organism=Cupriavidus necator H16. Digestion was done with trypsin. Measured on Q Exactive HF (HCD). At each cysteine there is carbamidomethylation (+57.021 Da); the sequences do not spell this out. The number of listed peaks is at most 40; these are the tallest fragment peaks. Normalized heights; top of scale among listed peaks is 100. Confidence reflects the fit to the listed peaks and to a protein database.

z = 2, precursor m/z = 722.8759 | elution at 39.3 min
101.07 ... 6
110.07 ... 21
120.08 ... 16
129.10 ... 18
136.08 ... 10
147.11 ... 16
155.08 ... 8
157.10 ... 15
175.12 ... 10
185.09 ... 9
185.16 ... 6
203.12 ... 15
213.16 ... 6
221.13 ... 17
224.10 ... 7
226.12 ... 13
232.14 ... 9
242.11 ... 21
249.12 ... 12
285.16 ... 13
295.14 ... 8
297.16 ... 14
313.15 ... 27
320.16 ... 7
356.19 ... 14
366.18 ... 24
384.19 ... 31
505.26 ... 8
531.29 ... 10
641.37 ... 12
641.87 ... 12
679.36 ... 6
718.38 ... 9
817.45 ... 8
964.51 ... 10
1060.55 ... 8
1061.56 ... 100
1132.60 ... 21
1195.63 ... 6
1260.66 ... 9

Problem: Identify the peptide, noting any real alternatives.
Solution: SPGAAPFVNVGDSVK, probability 0.99

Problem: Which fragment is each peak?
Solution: 1061.56 = y10; 384.19 = b5; 313.15 = b4; 366.18 = b5-H2O; 1132.60 = y11; 242.11 = b3; 129.10 = y1-H2O; 147.11 = y1; 120.08 = immonium F; 157.10 = a2; 297.16 = int. PGAA; 356.19 = a5; 226.12 = int. PGA; 285.16 = a4; 964.51 = y9; 531.29 = y10(2+); 1260.66 = y13; 718.38 = y7; 185.09 = b2; 505.26 = y5; 817.45 = y8; 295.14 = b4-H2O; 155.08 = int. PG; 224.10 = b3-H2O; 679.36 = y14(2+)

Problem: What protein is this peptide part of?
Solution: Biotin carboxyl carrier protein of acetyl-CoA carboxylase (accB, Q0K6X5), residues 95 to 109.